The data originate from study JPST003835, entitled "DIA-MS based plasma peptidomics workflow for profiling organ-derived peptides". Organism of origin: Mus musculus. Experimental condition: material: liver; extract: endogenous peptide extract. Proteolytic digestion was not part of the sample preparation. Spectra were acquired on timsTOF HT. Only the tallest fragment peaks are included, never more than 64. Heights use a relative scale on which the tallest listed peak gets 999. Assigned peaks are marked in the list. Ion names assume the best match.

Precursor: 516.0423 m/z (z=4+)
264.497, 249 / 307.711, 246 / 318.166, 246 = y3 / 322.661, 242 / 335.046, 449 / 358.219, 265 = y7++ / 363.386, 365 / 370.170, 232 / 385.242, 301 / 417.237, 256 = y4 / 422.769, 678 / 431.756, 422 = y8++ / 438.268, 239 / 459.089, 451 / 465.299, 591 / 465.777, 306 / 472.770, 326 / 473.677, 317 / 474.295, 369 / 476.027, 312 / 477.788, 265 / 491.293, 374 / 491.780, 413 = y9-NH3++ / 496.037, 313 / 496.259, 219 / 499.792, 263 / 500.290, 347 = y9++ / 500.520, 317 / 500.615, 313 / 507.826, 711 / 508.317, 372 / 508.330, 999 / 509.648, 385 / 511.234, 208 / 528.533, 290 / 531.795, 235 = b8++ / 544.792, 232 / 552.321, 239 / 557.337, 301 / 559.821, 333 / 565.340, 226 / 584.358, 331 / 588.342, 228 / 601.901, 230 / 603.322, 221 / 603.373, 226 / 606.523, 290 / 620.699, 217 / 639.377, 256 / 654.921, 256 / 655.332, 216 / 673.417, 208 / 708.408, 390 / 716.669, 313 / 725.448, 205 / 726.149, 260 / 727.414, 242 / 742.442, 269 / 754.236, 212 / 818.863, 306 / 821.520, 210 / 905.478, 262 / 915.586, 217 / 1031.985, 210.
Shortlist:
- M(ox)FLEQLRKHFGIKVPTT (confidence 90%)
Modified residues: oxidation on M1
Elemental formula: C95H153N25O24S
Mass error: +7.7 ppm
Share of listed intensity explained: 11%
Bonds covered: 5 of 16
Protein: Mitochondrial dicarboxylate carrier (Slc25a10, Q9QZD8)
Order not shown by the fragments: M1-K8, G11-K13, P15-T17